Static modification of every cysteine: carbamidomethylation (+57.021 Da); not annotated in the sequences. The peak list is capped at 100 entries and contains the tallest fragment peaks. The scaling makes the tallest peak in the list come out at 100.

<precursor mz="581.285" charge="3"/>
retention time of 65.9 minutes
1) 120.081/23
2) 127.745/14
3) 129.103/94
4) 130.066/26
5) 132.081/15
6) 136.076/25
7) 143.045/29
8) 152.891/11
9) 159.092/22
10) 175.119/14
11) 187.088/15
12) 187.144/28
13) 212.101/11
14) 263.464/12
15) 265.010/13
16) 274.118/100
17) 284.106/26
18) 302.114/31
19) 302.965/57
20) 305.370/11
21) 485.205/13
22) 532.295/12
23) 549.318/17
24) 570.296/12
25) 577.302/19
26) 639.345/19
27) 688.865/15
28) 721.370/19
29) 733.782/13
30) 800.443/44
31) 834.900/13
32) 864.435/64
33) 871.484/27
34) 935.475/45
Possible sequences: {"DWYDVKAPAM(ox)FNIR": "near certain"}
Molecular formula: C80H116N20O22S
Calculated monoisotopic mass: 1740.8294 Da
Share of listed intensity explained: 52%
Bond coverage: 7 of 13
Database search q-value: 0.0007
Protein match: Small ribosomal subunit protein eS1 (RPS3A, P61247)
Location: 29-42
Protein's organism: Homo sapiens
Neutral mass: 1740.833 Da
Order not shown by the fragments: D1-W2, D4-V5, P8-M10, F11-I13
Assigned peaks:
175.119: y_1 +R
549.318: y_4 +FNI
864.435: y_7 +PAM(ox)
935.475: y_8 +A
532.295: y_9²⁺ +K
639.345: y_11²⁺ +DV
302.114: b_2 +DW
800.443: y_7-CH4SO
871.484: y_8-CH4SO
284.106: b_2-H2O
274.118: a_2
120.081: F immonium
136.076: Y immonium
159.092: W immonium

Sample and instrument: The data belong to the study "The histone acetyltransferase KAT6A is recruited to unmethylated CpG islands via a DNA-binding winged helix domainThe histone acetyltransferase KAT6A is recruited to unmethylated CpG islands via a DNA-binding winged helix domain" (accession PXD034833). Organism(s): Homo sapiens. The sample: strain: HEK293; material: cells; extract: FLAG immunoprecipitation. The protease used was trypsin. Measured on Q Exactive HF (HCD).